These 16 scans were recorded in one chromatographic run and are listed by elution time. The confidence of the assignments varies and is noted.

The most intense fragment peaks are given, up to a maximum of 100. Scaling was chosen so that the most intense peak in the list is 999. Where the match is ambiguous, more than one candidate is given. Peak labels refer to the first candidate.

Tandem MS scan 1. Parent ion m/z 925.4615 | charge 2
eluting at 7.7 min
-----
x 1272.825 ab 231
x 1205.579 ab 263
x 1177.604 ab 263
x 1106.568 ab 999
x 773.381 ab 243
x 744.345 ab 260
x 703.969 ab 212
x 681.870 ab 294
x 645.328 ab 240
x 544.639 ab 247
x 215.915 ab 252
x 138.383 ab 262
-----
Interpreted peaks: y6 (645.33); y7 +Q (773.38); y10 +PVH (1106.57); y11 +A (1177.60); y13++ +GK (681.87); b8 (744.35); b12 (1205.58)
Rank 1: SADVN(+0.98)GKAPVHQPTNSAR 0.90

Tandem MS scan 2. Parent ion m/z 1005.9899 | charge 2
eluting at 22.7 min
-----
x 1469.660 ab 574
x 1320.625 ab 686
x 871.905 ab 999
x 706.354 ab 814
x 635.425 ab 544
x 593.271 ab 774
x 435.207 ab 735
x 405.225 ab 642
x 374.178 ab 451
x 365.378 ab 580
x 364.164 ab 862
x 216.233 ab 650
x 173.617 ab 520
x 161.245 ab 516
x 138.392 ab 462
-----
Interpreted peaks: y3 +C(+57.02)GK (364.16); y4 +A (435.21); y6 +GT (593.27); y7 +L (706.35); y13 (1320.63); b4 (405.23)
Rank 1: APVHHFSGNNIELGTAC(+57.02)GK picked at isotope +2 0.90

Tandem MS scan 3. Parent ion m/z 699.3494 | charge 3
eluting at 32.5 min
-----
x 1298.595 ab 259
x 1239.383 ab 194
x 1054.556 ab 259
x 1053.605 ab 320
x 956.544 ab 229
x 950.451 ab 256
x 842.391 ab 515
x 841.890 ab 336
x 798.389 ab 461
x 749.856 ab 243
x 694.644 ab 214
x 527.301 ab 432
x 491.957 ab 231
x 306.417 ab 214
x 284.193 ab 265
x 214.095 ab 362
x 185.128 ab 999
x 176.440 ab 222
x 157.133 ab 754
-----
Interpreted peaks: y9 (1054.56); y13++ (749.86); y14++ +P (798.39); y15++ +S (841.89); b2 +IA (185.13); b3 +V (284.19); b13 (1298.60); a2 (157.13); y15++ 13C (842.39)
Rank 1: IAVESPAEEDGTVTKTEYR picked at isotope +1 0.90

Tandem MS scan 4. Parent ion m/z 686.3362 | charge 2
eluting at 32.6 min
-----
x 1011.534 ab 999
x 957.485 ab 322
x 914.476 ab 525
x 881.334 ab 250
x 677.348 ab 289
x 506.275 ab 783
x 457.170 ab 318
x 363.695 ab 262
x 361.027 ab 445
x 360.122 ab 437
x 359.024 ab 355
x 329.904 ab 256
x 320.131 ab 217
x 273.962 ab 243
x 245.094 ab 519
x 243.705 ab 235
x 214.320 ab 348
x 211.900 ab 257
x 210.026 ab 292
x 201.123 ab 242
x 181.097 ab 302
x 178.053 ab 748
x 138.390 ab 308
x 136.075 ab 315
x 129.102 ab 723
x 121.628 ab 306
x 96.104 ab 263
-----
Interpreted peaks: y9 (914.48); y10 +P (1011.53); y10++ (506.28); b2 +M(+15.99)P (245.09); b3 +D (360.12); b4 +P (457.17); y1-H2O (129.10); b2-CH4SO (181.10)
Rank 1: M(+15.99)PDPPGEVGNLTK picked at isotope +1 0.60

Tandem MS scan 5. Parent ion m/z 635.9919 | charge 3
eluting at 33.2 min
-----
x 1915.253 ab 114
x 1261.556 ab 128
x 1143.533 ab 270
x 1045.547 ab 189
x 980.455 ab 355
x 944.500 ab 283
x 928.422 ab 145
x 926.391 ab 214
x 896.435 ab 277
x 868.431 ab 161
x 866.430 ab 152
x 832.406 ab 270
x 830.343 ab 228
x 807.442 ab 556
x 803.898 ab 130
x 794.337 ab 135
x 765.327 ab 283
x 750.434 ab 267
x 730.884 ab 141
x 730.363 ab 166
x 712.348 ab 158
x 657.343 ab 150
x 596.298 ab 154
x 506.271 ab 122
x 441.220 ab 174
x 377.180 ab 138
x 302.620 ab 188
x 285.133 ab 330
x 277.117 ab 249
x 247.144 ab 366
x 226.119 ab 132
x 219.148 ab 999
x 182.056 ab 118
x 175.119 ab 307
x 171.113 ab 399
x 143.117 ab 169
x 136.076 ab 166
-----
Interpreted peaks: y1 +R (175.12); y3 +HE (441.22); y7 (807.44); y8 +H (944.50); y9 +T (1045.55); y13++ (730.36); y14++ +F (803.90); y15++ +G (832.41); y17++ +GA (896.44); b2 +LG (171.11); a2 (143.12)
Rank 1: LGAGFEEGVTHGPVIHER picked at isotope +1 0.99

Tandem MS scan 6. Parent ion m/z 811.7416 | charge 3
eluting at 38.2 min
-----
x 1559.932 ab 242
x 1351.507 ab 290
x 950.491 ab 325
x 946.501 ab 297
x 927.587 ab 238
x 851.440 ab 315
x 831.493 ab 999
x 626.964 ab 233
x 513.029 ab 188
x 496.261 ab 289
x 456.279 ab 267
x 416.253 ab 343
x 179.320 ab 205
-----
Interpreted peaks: no ion series assigned
Rank 1: none found

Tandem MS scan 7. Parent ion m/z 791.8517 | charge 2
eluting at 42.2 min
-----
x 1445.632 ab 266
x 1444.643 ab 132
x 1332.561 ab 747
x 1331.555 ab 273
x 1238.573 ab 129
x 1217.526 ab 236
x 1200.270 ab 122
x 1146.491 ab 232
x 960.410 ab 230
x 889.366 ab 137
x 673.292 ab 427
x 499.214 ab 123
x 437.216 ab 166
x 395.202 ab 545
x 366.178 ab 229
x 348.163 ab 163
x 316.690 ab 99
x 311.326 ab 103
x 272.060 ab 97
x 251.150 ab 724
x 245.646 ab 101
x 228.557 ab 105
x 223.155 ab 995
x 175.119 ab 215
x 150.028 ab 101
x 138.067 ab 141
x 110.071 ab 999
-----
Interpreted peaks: y1 +R (175.12); y3 +GY (395.20); y5 +YN(+0.98) (673.29); y7 +TD (889.37); y8 +A (960.41); y9 +W (1146.49); y10 +A (1217.53); y11 +D (1332.56); y12 +L (1445.63); b2 +HL (251.15); b3 +D (366.18); b4 +A (437.22); b3-H2O (348.16); a2 (223.16); imm H (110.07)
Rank 1: HLDAWATDYN(+0.98)GYR 0.99

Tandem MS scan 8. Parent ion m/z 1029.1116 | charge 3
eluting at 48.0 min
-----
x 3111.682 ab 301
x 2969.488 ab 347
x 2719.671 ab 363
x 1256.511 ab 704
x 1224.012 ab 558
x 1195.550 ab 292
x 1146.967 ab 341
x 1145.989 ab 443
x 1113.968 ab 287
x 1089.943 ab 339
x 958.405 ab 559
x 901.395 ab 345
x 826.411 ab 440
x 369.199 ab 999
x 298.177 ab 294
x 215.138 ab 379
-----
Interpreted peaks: y3 +HGR (369.20); y7 (826.41); y14++ (901.40); y17++ +M(+15.99)DD (1089.94); y20++ +GYI (1256.51); b2 +TL (215.14); b3-H2O (298.18)
Rank 1: TLTEQGYIM(+15.99)DDDC(+57.02)N(+0.98)RQWDQLTDHGR picked at isotope +1 0.60; else TLTEQGYIM(+15.99)DDDC(+57.02)NRQ(+0.98)WDQLTDHGR picked at isotope +1 0.15; else TLTEQGYIM(+15.99)DDDC(+57.02)NRQWDQLTDHGR picked at isotope +2 0.10

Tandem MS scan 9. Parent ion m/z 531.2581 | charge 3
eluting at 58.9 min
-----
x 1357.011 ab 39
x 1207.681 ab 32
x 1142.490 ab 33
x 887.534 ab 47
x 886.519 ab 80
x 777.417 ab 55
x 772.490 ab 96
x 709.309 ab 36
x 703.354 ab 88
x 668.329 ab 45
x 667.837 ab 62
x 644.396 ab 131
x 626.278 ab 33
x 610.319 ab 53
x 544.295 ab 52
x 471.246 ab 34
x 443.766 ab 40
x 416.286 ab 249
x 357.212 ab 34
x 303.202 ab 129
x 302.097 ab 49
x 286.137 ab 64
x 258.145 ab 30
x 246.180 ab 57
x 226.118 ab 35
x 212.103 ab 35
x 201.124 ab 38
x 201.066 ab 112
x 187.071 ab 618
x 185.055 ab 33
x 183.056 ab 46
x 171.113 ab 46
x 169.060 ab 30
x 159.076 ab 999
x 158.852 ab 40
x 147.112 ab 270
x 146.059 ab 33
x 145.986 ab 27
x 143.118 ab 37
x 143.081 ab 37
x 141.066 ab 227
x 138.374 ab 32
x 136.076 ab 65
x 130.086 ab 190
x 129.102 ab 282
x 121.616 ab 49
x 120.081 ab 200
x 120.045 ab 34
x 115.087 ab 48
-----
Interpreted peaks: y1 +K (147.11); y2 +V (246.18); y3 +G (303.20); y4 +L (416.29); y6 +LD (644.40); y7 +K (772.49); y8++ +N (443.77); y10++ +DW(+31.99) (610.32); y11++ +D (667.84); y12++ +A (703.35); b2 +DA (187.07); y1-H2O (129.10); y1-NH3 (130.09); y9-NH3++ (544.30); b2-H2O (169.06); a2 (159.08); internal AA-CO (115.09); internal AA (143.08); internal LG-CO (143.12); internal LG (171.11); internal DLG (286.14); internal ADD (302.10); internal KLD (357.21)
Rank 1: DAADDW(+31.99)NKLDLGVK 0.90

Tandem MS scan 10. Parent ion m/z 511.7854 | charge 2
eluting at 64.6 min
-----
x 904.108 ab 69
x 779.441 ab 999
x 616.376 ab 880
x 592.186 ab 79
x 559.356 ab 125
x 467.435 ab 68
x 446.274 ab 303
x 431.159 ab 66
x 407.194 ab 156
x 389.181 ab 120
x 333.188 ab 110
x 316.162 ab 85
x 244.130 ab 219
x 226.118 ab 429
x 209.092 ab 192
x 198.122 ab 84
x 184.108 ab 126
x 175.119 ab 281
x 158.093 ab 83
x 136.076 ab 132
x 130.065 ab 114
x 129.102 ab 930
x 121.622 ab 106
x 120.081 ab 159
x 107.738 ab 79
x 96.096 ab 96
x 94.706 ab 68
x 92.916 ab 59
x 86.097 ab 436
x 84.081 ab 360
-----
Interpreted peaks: y1 +R (175.12); y3 +SA (333.19); y4 +I (446.27); y5 +I (559.36); y6 +G (616.38); y7 +Y (779.44); b2 +DK (244.13); b3 +Y (407.19); y1-NH3 (158.09); y3-NH3 (316.16); b2-H2O (226.12); b3-H2O (389.18); imm K-NH3 (84.08); imm L/I (86.10); imm Y (136.08)
Rank 1: DKYGIISAR 0.99

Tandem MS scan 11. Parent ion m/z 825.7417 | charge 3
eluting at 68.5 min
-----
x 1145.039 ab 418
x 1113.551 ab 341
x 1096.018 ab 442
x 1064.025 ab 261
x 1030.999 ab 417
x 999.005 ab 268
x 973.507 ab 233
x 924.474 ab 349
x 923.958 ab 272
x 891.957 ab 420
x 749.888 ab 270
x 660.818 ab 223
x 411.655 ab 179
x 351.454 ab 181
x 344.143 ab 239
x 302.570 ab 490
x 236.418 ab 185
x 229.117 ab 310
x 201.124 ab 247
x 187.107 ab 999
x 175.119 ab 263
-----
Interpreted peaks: y1 +R (175.12); y10++ (660.82); y15++ (923.96); y16++ +V (973.51); y17++ +D (1031.00); b2 +SV (187.11); y15-CH4SO++ (891.96); y17-CH4SO++ (999.01); internal VED (344.14)
Rank 1: SVVEDVNAVLEHM(+15.99)KEFTEQVR 0.40

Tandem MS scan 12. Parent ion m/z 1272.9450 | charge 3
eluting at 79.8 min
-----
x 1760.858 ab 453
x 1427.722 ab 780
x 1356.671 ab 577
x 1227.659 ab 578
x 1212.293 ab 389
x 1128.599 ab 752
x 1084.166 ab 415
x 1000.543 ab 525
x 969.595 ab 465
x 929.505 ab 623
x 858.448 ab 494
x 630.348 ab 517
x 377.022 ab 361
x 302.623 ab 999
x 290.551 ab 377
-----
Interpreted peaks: y6 (630.35); y9 +AID (929.51); y10 +A (1000.54); y11 +Q (1128.60); y12 +V (1227.66); y14 +AE (1427.72)
Rank 1: SSQTETQSNPASHAPVATYSNASAAEVQAAIDAALEAR picked at isotope +2 0.55

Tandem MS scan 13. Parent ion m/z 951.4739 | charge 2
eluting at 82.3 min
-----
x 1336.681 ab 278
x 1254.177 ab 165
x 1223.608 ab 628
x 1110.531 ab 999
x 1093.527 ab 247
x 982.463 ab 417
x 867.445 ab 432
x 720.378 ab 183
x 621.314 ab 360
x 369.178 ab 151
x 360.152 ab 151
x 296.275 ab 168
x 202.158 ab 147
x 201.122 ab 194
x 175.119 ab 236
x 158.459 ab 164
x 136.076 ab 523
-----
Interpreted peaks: y1 +R (175.12); y5 (621.31); y6 +V (720.38); y7 +F (867.45); y8 +D (982.46); y9 +Q (1110.53); y10 +I (1223.61); y11 +L (1336.68); imm Y (136.08)
Rank 1: YTGNQLIQDFVGQNFR picked at isotope +2 0.98

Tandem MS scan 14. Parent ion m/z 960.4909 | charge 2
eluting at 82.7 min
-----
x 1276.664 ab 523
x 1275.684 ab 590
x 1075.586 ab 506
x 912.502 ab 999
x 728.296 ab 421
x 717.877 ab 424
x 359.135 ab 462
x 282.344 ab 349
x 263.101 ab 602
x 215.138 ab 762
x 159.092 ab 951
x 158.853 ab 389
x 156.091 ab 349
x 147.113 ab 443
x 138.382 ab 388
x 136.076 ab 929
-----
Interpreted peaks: y1 +K (147.11); y9 (912.50); y10 +Y (1075.59); y12 +VT (1275.68); b3 +GWD (359.14); imm Y (136.08); imm W (159.09)
Rank 1: GWDWVVTYPNDVIGVAK picked at isotope +1 0.75

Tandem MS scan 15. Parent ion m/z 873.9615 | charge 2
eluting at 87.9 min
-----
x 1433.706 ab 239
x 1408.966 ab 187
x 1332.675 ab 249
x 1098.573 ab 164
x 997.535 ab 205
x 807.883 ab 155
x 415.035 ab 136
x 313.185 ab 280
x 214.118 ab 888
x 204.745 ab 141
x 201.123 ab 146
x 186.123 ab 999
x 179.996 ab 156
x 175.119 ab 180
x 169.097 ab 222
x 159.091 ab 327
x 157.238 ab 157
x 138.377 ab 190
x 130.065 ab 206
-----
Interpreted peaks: y9 (997.54); y10 +T (1098.57); y12 +SF (1332.68); y13 +T (1433.71); b2 +NV (214.12); b3 +V (313.19); y2-NH3 (201.12); a2 (186.12)
Rank 1: NVVTSFTALTEAFFAK picked at isotope +1 0.90

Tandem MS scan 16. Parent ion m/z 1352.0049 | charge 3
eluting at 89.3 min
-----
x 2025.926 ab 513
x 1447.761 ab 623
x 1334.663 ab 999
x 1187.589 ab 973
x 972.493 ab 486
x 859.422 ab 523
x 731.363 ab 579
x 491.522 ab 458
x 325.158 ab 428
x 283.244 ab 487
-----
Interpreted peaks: y7 (731.36); y8 +Q (859.42); y9 +I (972.49); y11 +NT (1187.59); y12 +F (1334.66); y13 +L (1447.76); b17 (2025.93)
Rank 1: FEAPEC(+57.02)LFQPHLVDVDQPGIAELLFNTIQGADVDVR picked at isotope +1 0.55

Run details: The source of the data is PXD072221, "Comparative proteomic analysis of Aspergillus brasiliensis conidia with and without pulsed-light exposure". The material is from Aspergillus brasiliensis CBS 101740. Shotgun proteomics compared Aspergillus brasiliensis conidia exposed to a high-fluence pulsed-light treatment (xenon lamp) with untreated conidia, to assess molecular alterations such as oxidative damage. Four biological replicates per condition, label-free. Experimental condition: strain: CBS 101740; material: conidia; treatment: pulsed light; dose: 1.24 J/cm2. The protein sample was treated with trypsin for digestion. Mass spectrometer used: Q Exactive HF.